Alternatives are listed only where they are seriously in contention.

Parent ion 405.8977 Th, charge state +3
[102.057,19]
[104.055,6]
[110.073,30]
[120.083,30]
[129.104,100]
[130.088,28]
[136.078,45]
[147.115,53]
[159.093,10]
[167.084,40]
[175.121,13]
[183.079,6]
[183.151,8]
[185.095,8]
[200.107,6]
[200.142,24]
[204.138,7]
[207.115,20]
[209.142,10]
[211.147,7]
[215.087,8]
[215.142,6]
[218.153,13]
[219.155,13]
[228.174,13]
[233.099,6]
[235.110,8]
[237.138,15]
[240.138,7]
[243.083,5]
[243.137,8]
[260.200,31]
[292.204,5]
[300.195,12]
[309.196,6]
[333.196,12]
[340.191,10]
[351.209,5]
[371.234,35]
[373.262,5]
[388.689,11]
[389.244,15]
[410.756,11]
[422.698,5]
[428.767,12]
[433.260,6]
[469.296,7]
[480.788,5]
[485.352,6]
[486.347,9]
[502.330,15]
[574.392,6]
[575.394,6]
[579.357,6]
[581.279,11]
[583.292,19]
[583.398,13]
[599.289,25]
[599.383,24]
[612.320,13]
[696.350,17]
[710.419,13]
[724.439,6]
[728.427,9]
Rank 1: EMVKEPLELK
Estimated confidence: 99%
Also possible: -
Modified residues: none; Elemental formula: C54H94N12O17S; Monoisotopic mass: 1214.6581 Da; Error: +10.8 ppm; Cleavages seen: 7 of 9; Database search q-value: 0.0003; Residues whose order the peaks leave open: E1-V3
Interpreted peaks:
a(1)	102.06
imm. M	104.06
y(1)-H2O	129.10
y(1)-NH3	130.09
y(1)	147.12
a(2)	233.10
b(2)-H2O	243.08
y(2)	260.20
y(5) 2+	300.20
internal EPL	340.19
y(3)-H2O	371.23
y(3)	389.24
y(7) 2+	428.77
y(8)-H2O 2+	469.30
y(4)	502.33
b(5)-H2O	599.29
y(5)	599.38
b(6)-H2O	696.35
y(6)-H2O	710.42
y(6)	728.43

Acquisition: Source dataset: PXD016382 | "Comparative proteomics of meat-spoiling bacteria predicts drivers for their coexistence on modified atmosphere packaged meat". Proteins were subjected to digestion with trypsin. Recorded with HCD fragmentation (instrument: Q Exactive HF-X).